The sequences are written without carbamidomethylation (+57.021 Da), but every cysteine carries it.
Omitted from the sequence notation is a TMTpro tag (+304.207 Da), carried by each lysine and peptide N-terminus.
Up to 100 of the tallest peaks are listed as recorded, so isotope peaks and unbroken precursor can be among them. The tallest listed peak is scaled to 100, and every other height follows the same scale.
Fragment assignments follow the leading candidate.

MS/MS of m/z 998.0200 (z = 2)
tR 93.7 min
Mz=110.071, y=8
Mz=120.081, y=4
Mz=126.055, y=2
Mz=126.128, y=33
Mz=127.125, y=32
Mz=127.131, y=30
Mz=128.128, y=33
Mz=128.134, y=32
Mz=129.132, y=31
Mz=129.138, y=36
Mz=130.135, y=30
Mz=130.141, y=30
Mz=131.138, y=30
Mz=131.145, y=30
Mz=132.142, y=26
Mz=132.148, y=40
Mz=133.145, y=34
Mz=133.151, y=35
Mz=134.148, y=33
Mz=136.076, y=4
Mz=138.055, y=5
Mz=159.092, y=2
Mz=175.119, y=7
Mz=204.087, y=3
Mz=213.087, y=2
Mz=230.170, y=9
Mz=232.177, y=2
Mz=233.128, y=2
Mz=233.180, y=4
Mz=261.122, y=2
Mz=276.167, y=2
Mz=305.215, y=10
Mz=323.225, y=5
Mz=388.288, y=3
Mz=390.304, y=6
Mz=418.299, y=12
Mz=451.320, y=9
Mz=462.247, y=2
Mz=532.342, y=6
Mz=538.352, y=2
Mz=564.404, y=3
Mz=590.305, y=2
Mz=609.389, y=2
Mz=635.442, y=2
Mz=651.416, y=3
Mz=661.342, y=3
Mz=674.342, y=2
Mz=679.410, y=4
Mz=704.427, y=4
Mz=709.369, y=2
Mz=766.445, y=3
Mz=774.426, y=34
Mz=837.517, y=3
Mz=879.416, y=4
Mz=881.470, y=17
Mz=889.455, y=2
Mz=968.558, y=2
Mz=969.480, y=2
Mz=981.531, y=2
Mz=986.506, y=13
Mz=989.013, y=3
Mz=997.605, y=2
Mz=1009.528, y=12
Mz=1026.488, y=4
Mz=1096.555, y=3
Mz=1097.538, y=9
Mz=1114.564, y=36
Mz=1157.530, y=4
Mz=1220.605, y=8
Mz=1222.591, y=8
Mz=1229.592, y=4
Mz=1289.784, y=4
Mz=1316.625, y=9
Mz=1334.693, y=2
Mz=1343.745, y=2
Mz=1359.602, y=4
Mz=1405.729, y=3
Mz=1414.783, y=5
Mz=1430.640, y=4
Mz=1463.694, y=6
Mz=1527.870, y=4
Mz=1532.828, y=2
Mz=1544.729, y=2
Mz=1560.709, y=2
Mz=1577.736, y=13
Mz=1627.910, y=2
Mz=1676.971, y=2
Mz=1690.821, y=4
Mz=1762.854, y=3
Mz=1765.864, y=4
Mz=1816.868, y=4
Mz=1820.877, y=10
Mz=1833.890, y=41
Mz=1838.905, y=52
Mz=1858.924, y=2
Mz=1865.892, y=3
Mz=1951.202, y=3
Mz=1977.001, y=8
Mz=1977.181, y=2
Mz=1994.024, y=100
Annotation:
  175.12 y1 +R
  276.17 y2 +T
  462.25 y3 +W
  590.31 y4 +Q
  661.34 y5 +A
  774.43 y6 +L
  889.46 y7 +D
  986.51 y8 +P
  1114.56 y9 +Q
  1229.59 y10 +D
  1316.63 y11 +S
  1463.69 y12 +F
  1577.74 y13 +N
  418.30 b1 +L
  532.34 b2 +N
  679.41 b3 +F
  766.45 b4 +S
  881.47 b5 +D
  1009.53 b6 +Q
  1334.69 b9 +PDL
  1405.73 b10 +A
  969.48 y8-NH3
  1096.56 y9-H2O
  1097.54 y9-NH3
  1560.71 y13-NH3
  390.30 a1
  651.42 a3
  981.53 a6
  989.01 precursor-H2O^2
  120.08 Imm-F
  159.09 Imm-W
  305.22 tag ion
  126.13 reporter ion
  127.13 reporter ion
  127.13 reporter ion
  128.13 reporter ion
  128.13 reporter ion
  129.13 reporter ion
  129.14 reporter ion
  130.14 reporter ion
  130.14 reporter ion
  131.14 reporter ion
  131.15 reporter ion
  132.14 reporter ion
  132.15 reporter ion
  133.15 reporter ion
  133.15 reporter ion
  134.15 reporter ion
Likeliest peptide: LNFSDQPDLAQWTR (confidence 0.99)
Mods: only the fixed ones | Molecular formula: C83[13C]7H136N22[15N]2O27 | Theoretical neutral mass: 1994.0182 Da | Precursor mass error: +3.6 ppm | Explained intensity: 67% | Cleavages seen: 13 of 13 | Neutral mass: 1994.025 Da

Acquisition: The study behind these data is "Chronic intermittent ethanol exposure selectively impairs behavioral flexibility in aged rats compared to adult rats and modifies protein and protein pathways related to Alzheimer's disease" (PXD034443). Organism of origin: Rattus norvegicus. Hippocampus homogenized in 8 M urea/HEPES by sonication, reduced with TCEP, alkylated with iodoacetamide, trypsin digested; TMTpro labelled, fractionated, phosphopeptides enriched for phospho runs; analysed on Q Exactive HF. Sample conditions: material: hippocampus; time: young adult (8 weeks old at start); tmt mix: ethanol gavage and water gavage rats; fraction: 5. The protease used was trypsin. The instrument was Q Exactive HF.